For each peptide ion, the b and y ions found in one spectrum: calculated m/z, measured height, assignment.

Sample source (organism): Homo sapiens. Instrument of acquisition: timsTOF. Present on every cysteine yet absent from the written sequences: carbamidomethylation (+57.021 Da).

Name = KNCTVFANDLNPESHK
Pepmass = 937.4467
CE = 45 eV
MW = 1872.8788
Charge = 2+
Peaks
(603.2919,56%) [b5]
(711.3420,78%) [y6]
(821.3975,20%) [b7]
(824.4261,100%) [y7]
(939.4531,67%) [y8]
(1053.4960,37%) [y9]
(1271.6014,16%) [y11]
(1370.6699,10%) [y12]

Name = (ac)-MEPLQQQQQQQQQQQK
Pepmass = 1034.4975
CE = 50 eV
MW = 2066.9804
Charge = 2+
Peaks
(513.2377,69%) [b4]
(531.2885,91%) [y4]
(641.2963,88%) [b5]
(659.3471,34%) [y5]
(787.4057,19%) [y6]
(897.4135,81%) [b7]
(915.4643,100%) [y7]
(1025.4720,61%) [b8]
(1043.5228,53%) [y8]
(1299.6400,65%) [y10]

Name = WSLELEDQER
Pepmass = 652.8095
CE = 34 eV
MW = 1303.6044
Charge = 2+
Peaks
(274.1186,56%) [b2]
(304.1616,90%) [y2]
(432.2201,51%) [y3]
(516.2453,56%) [b4]
(547.2471,100%) [y4]
(629.3293,52%) [b5]
(676.2897,86%) [y5]
(789.3737,83%) [y6]
(918.4163,65%) [y7]
(1031.5004,50%) [y8]
(1118.5323,49%) [y9]

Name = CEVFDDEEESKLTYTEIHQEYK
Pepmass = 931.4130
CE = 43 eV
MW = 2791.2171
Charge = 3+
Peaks
(290.0805,58%) [b2]
(310.1761,63%) [y2]
(389.1489,61%) [b3]
(536.2173,47%) [b4]
(567.2773,52%) [y4]
(605.7906,75%) [y9++]
(651.2443,19%) [b5]
(704.3362,22%) [y5]
(712.8564,61%) [y11++]
(873.3642,22%) [b14++]
(895.3138,17%) [b7]
(946.4629,31%) [y7]
(949.4625,51%) [y15++]
(1024.3564,41%) [b8]
(1044.9513,50%) [b17++]
(1071.4973,71%) [y17++]
(1129.0107,55%) [y18++]
(1202.5450,81%) [y19++]
(1210.5739,31%) [y9]
(1240.4310,46%) [b10]
(1242.0314,75%) [b20++]
(1252.0792,100%) [y20++]
(1311.6216,40%) [y10]
(1424.7056,7%) [y11]

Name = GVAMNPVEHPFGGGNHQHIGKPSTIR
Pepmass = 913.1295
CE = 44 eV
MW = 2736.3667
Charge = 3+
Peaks
(473.2177,39%) [b5]
(504.8011,56%) [y9++]
(568.8304,100%) [y10++]
(573.3355,66%) [y5]
(669.3389,28%) [b7]
(751.4028,48%) [y14++]
(758.4519,78%) [y7]
(798.3815,43%) [b8]
(801.3676,78%) [b16++]
(865.3968,65%) [b17++]
(871.5359,18%) [y8]
(901.9741,48%) [y17++]
(933.9263,26%) [b18++]
(935.4404,46%) [b9]
(970.5035,77%) [y18++]
(990.4683,73%) [b19++]
(1032.4932,40%) [b10]
(1133.0854,49%) [y21++]
(1190.1069,47%) [y22++]
(1255.6271,80%) [y23++]
(1464.6688,17%) [b15]

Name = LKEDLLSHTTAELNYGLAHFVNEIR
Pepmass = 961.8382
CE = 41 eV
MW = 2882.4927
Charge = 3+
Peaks
(457.7458,100%) [y7++]
(712.4240,56%) [b6]
(773.4122,74%) [y13++]
(777.4254,39%) [y6]
(799.4560,43%) [b7]
(914.4843,22%) [y7]
(1143.0873,46%) [y20++]
(1155.6270,84%) [y10]
(1338.6899,37%) [b12]